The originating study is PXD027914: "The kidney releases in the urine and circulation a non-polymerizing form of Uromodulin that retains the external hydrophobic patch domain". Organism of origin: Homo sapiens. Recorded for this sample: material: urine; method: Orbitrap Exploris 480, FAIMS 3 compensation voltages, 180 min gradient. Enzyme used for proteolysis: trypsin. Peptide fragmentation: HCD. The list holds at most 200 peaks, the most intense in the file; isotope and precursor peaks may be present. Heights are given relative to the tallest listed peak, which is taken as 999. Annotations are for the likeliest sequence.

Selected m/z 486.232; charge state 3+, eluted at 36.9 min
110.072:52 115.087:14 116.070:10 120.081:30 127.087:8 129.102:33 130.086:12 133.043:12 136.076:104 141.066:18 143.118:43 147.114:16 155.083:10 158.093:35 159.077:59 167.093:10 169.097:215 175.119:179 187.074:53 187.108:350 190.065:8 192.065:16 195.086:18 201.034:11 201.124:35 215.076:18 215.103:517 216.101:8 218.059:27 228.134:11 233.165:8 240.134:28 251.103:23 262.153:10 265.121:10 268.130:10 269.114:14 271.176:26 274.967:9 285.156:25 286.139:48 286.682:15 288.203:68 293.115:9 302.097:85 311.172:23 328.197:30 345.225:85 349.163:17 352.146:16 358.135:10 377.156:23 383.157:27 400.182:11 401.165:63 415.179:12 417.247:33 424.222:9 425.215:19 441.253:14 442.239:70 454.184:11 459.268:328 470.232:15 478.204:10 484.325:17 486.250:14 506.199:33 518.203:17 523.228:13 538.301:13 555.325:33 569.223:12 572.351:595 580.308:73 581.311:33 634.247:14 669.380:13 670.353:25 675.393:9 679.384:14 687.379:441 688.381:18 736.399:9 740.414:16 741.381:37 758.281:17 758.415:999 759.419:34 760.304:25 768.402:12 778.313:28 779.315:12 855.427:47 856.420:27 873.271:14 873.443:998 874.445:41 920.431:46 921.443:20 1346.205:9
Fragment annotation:
m/z 175.119: y1
m/z 288.203: y2
m/z 417.247: y3
m/z 580.308: y4
m/z 679.384: y5
m/z 736.399: y6
m/z 377.156: b4
m/z 506.199: b5
m/z 778.313: b8
m/z 158.093: y1-NH3
m/z 271.176: y2-NH3
m/z 352.146: b7-H2O(2+)
m/z 760.304: b8-H2O
m/z 155.083: a2
m/z 349.163: a4
m/z 478.204: a5
m/z 110.072: imm. H
m/z 136.076: imm. Y
m/z 581.311: y4 M+1
m/z 779.315: b8 M+1
Possible sequences: {"(-17.03)-QAGHEQSGVYELR": "90%"}
PTMs: cyclisation to pyroglutamate on the N-terminus
Share of listed intensity explained: 12%
Backbone bonds with an ion: 8 of 12
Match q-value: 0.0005
From protein: Angiopoietin-related protein 6 (ANGPTL6, Q8NI99)
Protein positions: 265-277
Residues the ladder does not order: Q1-H4, Q6-S7